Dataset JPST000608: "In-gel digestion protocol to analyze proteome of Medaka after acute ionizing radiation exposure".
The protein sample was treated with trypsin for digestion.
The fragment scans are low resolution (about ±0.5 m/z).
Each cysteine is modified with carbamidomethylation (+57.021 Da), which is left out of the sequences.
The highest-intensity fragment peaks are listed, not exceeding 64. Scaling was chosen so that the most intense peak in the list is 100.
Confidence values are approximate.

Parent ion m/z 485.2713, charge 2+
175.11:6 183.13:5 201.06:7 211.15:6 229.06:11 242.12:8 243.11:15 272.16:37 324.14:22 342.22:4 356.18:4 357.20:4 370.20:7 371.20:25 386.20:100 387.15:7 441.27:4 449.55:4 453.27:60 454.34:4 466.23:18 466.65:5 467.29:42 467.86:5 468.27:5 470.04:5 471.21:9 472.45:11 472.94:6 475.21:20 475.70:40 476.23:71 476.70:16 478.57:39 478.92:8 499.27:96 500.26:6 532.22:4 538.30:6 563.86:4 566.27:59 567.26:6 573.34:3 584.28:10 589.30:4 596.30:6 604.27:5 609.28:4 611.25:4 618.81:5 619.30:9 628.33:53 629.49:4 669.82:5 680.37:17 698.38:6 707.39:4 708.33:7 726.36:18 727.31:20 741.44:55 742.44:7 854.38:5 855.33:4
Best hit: EVLEINPR 99%
Modifications: none; Elemental formula: C42H72N12O14; Calculated mass: 968.5291 Da; Intensity explained: 64%; Backbone bonds with an ion: 6 of 7; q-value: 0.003; Residues whose order the peaks leave open: E1-V2
Annotation:
* 175.11 = y1
* 201.06 = a2
* 211.15 = b2-H2O
* 229.06 = b2
* 272.16 = y2
* 324.14 = b3-H2O
* 342.22 = b3
* 371.20 = y6++
* 386.20 = y3
* 387.15 = y3 isotope
* 453.27 = b4-H2O
* 454.34 = b4-H2O isotope
* 471.21 = b4
* 476.23 = parent-H2O++
* 499.27 = y4
* 500.26 = y4 isotope
* 566.27 = b5-H2O
* 567.26 = b5-H2O isotope
* 584.28 = b5
* 611.25 = y5-NH3
* 628.33 = y5
* 629.49 = y5 isotope
* 680.37 = b6-H2O
* 698.38 = b6
* 741.44 = y6
* 742.44 = y6 isotope